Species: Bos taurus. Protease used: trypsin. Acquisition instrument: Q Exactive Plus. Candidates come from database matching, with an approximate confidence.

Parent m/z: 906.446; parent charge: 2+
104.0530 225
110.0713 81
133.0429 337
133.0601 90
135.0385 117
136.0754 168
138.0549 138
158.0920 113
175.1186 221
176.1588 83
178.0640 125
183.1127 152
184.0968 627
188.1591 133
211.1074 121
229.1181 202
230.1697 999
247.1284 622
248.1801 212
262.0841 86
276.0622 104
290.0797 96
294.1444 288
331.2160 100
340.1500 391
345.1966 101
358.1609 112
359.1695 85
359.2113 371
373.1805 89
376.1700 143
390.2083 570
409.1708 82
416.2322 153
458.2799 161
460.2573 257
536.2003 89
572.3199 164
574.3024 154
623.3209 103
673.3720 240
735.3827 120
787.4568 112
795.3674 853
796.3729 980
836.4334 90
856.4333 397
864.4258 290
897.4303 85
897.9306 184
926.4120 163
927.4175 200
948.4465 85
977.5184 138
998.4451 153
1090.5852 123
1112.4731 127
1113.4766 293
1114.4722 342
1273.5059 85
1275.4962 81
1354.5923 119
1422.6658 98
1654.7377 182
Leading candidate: [+229.1629]-K[+100.0160]NYELLC[+57.0215]GDNTR
Conf.: 90%
Next best: none found
Elemental formula: C73[13C]4H123N20[15N]O27S | Monoisotopic mass: 1810.8723 Da | Bonds covered: 8 of 11 | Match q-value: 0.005 | Neutral mass: 1810.877 Da
Fragment matches:
immonium C(cam): 133.0429
immonium Y: 136.0754
y(1)-NH3: 158.0920
y(1): 175.1186
cleaved tag: 230.1697
y(3)-NH3: 373.1805
y(3): 390.2083
b(1): 458.2799
b(2): 572.3199
b(3): 735.3827
a(4): 836.4334
b(4): 864.4258
p-H2O^2: 897.4303
p-NH3^2: 897.9306
y(8): 948.4465
b(5): 977.5184
b(6): 1090.5852
y(11): 1354.5923
b(9): 1422.6658